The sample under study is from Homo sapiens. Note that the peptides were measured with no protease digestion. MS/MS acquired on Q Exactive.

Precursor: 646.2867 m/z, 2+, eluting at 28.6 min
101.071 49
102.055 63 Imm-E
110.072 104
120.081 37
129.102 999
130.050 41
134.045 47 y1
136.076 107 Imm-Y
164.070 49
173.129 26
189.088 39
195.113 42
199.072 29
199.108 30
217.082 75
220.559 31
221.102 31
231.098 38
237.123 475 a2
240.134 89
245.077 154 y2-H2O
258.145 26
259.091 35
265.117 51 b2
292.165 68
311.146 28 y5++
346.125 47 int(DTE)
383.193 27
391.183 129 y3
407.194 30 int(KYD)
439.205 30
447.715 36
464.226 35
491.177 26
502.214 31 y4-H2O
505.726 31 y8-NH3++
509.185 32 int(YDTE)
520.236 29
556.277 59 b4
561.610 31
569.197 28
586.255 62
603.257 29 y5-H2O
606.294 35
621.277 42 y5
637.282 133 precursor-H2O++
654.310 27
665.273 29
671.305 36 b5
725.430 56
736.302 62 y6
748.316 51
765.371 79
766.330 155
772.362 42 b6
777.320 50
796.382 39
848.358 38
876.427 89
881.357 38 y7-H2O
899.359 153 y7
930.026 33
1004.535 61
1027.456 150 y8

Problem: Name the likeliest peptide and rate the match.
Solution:
* TYKYDTEKED [0.99]